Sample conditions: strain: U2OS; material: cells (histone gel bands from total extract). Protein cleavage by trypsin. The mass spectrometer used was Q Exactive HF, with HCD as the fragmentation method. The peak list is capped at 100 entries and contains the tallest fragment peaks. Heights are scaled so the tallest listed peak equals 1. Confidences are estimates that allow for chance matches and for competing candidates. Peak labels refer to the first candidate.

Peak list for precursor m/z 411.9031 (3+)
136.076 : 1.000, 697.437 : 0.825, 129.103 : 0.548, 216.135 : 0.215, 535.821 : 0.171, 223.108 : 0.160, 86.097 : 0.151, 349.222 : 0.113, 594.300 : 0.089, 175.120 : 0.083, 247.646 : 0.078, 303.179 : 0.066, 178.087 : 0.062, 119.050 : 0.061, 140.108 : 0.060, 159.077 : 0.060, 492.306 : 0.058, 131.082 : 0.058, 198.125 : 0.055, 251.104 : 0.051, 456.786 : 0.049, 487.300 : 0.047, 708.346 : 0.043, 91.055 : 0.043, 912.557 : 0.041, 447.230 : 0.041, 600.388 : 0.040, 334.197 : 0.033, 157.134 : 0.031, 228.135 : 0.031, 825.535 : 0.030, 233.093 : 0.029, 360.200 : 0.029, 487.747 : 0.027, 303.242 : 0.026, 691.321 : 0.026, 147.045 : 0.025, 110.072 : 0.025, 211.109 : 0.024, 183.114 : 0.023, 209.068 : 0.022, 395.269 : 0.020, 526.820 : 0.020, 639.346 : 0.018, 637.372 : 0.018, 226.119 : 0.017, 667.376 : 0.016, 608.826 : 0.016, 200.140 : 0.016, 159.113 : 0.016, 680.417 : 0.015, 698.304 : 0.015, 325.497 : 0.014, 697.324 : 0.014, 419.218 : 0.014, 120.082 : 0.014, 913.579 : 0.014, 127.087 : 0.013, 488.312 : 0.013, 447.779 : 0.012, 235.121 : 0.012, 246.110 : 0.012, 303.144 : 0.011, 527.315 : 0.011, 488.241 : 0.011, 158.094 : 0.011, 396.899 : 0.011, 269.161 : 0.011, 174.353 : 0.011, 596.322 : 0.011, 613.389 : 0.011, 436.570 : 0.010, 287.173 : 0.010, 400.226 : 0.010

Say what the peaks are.
imm L/I at 86.10 | int SA-CO at 131.08 | imm Y at 136.08 | y1-NH3 at 158.09 | int SA at 159.08 | y1 at 175.12 | int SK-H2O at 198.13 | int SK at 216.14 | a2 at 223.11 | b2-H2O at 233.09 | int SAS at 246.11 | b2 at 251.10 | int ASK-H2O at 269.16 | int ASK at 287.17 | y3 at 303.18 | y6++ at 349.22 | int PLK(+56.03) at 395.27 | y8-H2O++ at 447.78 | y8++ at 456.79 | y4 at 487.30 | y9++ at 492.31 | y10-H2O++ at 526.82 | y10++ at 535.82 | y5 at 600.39 | y6-NH3 at 680.42 | y6 at 697.44 | y7 at 825.54 | y8 at 912.56

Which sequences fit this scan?
YSASKPLK(+56.03)GAR
Match confidence: 90%